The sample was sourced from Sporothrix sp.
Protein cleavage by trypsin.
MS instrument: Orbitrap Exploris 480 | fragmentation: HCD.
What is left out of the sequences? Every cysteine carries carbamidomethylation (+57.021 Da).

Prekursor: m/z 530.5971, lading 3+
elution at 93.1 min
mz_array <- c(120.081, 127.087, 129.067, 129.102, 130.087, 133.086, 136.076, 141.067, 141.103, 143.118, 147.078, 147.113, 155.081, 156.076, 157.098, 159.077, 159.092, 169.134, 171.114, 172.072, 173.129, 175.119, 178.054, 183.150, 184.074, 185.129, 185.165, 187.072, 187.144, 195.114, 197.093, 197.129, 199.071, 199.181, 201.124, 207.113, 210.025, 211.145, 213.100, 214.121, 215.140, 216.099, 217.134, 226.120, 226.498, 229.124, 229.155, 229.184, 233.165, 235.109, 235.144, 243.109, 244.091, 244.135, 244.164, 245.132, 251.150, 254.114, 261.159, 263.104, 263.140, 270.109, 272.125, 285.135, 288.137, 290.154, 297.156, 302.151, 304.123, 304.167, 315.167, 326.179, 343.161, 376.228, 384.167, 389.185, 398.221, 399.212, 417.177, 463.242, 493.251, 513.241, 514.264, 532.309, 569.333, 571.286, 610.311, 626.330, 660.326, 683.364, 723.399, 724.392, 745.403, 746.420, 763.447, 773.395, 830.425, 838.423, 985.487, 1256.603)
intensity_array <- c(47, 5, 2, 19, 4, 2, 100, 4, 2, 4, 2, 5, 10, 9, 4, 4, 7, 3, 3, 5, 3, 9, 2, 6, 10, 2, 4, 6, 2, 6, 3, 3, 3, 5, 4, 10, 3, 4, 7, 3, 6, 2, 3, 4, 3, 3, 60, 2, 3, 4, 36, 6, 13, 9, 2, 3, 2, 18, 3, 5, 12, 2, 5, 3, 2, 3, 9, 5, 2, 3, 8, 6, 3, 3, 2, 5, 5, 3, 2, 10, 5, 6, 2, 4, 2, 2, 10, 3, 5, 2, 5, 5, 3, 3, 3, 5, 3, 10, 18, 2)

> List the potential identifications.
VYADGVFDLFHLGH (prob. 0.99)

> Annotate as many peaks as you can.
imm F (120.08), imm Y (136.08), y1 (156.08), y2 (213.10), a2 (235.14), int ADG (244.09), b2-H2O (245.13), b2 (263.14), int DGV (272.13), int GVF (304.17), y3 (326.18), int ADGV (343.16), int LFH (398.22), y4 (463.24), y8 2+ (493.25), y10 2+ (571.29), y5 (610.31), y6 (723.40), y7 (838.42), y8 (985.49), y11 (1256.60)

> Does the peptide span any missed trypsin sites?
There are none.

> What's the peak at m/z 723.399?
m/z 723.399 represents y6, namely the last 6 residues (LFHLGH), charge 1+.

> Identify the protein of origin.
choline-phosphate cytidylyltransferase (PCT1, A0ABP0C252, Sporothrix eucalyptigena), residues 127 to 140 (shared; other genes: 1).